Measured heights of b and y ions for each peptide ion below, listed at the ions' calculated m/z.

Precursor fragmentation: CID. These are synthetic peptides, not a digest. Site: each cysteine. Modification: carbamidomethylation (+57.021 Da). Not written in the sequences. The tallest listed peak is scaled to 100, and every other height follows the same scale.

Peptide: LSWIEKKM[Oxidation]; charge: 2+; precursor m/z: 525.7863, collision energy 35
BEGIN PEAKS
[166.0532, 13%] y1
[201.1234, 6%] b2
[276.1465, 2%] y4++
[294.1482, 8%] y2
[332.6885, 1%] y5++
[379.2158, 1%] b6++
[387.2027, 12%] b3
[422.2432, 22%] y3
[425.7282, 100%] y6++
[443.2633, 13%] b7++
[469.2442, 74%] y7++
[500.2867, 6%] b4
[551.2858, 33%] y4
[629.3293, 7%] b5
[664.3698, 42%] y5
[757.4243, 3%] b6
[850.4492, 17%] y6
[885.5193, 25%] b7
[937.4811, 4%] y7
END PEAKS

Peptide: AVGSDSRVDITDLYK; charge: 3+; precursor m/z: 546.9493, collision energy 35
BEGIN PEAKS
[171.1128, 4%] b2
[386.7010, 1%] b8++
[538.2871, 1%] y4
[605.3273, 4%] y10++
[662.8408, 2%] y11++
[706.3568, 3%] y12++
[734.8676, 100%] y13++
END PEAKS

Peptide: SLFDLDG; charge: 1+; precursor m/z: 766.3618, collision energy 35
BEGIN PEAKS
[304.1503, 2%] y3
[348.1918, 5%] b3
[419.1772, 6%] y4
[463.2187, 21%] b4
[566.2457, 21%] y5
[576.3028, 89%] b5
[679.3297, 1%] y6
[691.3297, 100%] b6
END PEAKS

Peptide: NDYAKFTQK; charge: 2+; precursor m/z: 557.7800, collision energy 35
BEGIN PEAKS
[230.0771, 19%] b2
[275.1714, 3%] y2
[326.1949, 2%] y5++
[361.7134, 2%] y6++
[376.2191, 22%] y3
[393.1405, 47%] b3
[443.2451, 100%] y7++
[464.1776, 14%] b4
[484.7273, 3%] b8++
[500.7585, 31%] y8++
[523.2875, 52%] y4
[592.2725, 3%] b5
[651.3824, 40%] y5
[722.4196, 71%] y6
[739.3409, 12%] b6
[840.3887, 7%] b7
[885.4828, 41%] y7
[968.4472, 14%] b8
[1000.5098, 3%] y8
END PEAKS